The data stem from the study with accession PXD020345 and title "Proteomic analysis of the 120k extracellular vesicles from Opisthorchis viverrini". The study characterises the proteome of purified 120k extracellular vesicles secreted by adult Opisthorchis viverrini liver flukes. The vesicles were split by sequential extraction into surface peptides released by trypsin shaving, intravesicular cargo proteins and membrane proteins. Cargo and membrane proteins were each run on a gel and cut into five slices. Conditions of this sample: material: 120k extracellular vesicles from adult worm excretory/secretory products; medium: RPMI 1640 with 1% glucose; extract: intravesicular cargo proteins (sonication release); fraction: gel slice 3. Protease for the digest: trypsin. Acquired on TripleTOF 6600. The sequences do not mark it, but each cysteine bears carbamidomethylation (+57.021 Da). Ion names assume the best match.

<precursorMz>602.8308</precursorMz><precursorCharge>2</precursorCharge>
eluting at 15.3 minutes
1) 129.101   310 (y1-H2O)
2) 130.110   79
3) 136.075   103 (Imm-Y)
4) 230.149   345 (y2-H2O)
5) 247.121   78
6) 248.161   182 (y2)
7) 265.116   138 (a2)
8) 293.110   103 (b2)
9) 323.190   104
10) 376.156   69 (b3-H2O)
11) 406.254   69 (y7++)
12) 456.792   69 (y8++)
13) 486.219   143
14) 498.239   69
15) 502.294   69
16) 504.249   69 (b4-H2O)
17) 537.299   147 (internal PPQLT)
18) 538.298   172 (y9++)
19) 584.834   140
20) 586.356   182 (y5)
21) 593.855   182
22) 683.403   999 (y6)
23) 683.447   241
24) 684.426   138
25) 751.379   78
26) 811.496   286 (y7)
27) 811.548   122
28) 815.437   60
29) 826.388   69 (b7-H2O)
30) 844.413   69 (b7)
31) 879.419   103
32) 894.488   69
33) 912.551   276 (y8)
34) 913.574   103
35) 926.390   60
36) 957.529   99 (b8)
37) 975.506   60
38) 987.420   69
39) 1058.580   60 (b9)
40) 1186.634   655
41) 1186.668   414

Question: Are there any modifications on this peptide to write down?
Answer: None to report.

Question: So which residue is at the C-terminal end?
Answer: K, lysine.

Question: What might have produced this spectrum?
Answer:
#1 EYTKPPQLTK | 0.99